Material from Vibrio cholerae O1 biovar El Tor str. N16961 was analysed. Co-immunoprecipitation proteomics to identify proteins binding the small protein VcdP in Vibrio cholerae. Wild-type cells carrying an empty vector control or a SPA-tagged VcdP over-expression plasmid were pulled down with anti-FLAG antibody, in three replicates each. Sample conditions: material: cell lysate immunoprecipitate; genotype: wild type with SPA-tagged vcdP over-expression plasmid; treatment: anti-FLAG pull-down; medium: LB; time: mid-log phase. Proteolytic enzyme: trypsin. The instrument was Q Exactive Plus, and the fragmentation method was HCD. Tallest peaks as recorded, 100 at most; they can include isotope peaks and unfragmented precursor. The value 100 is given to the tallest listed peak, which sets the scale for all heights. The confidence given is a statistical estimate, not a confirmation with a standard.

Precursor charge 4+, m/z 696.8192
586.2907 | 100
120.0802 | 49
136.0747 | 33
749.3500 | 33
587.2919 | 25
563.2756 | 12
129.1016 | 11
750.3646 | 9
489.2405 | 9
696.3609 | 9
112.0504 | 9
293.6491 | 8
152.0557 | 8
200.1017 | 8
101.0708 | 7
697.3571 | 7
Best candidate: AAAQESGATVHM[Oxidation]GVTASSDTFYPGQER
Est. probability: 0.60
Observed mass: 2783.248 Da
Labelled peaks:
- 489.2405: y4
- 586.2907: y5
- 293.6491: y5 2+
- 749.3500: y6
- 200.1017: int AQ
- 101.0708: imm(Q)
- 120.0802: imm(F)
- 136.0747: imm(Y)
- 587.2919: y5 isotope